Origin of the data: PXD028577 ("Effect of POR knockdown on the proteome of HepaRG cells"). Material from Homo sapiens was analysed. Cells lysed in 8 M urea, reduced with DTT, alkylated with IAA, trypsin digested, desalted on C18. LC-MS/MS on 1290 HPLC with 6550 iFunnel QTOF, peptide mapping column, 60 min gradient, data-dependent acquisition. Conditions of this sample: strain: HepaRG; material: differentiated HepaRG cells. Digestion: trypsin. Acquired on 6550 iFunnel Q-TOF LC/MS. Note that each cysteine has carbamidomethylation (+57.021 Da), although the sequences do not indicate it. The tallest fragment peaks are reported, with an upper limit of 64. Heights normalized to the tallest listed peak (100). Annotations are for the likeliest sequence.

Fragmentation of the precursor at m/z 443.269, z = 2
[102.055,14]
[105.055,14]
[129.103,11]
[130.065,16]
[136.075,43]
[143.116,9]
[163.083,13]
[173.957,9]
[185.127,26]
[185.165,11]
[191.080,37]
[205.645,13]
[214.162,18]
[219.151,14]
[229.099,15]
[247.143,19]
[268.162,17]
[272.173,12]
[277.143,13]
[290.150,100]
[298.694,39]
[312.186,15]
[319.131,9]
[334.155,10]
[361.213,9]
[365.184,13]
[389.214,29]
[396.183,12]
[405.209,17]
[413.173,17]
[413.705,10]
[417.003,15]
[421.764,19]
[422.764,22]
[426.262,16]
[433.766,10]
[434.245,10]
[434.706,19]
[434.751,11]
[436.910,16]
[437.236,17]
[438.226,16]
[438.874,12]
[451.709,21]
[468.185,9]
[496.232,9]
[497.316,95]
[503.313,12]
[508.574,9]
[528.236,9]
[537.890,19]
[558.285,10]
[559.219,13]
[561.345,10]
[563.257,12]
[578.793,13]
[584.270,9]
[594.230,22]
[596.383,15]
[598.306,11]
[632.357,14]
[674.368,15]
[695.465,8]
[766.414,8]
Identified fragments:
  163.083 a1
  191.080 b1
  272.173 y2
  290.150 b2
  298.694 y5++
  389.214 b3
  434.751 precursor-NH3++
  497.316 y4
  596.383 y5
  695.465 y6
Peptide: (+43.01)-FVVPKPR
Reliability: likely
Neutral mass: 884.523 Da